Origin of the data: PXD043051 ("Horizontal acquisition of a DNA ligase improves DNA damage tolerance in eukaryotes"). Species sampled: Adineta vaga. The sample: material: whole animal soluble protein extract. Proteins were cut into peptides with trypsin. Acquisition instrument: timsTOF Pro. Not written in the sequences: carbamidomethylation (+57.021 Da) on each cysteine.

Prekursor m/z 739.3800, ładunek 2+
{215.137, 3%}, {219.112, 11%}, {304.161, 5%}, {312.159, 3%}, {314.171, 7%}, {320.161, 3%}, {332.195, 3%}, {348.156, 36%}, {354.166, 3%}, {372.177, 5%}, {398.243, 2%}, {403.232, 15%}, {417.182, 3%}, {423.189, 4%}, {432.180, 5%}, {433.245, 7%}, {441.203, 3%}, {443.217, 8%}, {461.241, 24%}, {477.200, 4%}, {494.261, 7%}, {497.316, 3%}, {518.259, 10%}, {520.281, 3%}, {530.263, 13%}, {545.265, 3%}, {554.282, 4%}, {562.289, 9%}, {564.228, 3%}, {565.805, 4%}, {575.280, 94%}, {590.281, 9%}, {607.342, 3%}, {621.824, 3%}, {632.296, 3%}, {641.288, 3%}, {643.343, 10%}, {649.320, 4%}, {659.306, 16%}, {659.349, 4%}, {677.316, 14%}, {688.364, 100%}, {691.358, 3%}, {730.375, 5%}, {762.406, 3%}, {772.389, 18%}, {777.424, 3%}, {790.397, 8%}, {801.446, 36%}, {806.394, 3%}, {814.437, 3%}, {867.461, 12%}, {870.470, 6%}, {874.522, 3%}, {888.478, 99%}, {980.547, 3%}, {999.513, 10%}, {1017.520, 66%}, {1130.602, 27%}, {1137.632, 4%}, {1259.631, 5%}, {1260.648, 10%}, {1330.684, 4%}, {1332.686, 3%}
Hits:
1. FAELESILGDIDR: 99%
Modified residues: none | Calculated mass: 1476.7460 Da | Share of listed intensity explained: 83% | Cleavages seen: 10 of 12 | Precursor neutral mass: 1476.745 Da
Annotation:
219.112: b2
314.171: int(AEL)
320.161: a3
348.156: b3
354.166: int(ELE-H2O)
372.177: int(ELE)
403.232: y3
433.245: a4
443.217: int(AELE)
461.241: b4
518.259: y4
562.289: a5
565.805: y10++
575.280: y5
590.281: b5
621.824: y11-NH3++
649.320: a6
659.306: b6-H2O
677.316: b6
688.364: y6
730.375: precursor-H2O++
762.406: a7
772.389: b7-H2O
790.397: b7
801.446: y7
870.470: y8-H2O
888.478: y8
999.513: y9-H2O
1017.520: y9
1130.602: y10
1259.631: y11
1330.684: y12
Another precursor seems to contribute: NIIGVLPYLPYSK, charge 2, m/z 738.93; its peaks: y4 494.261, y5 607.342, y7 867.461, y8 980.547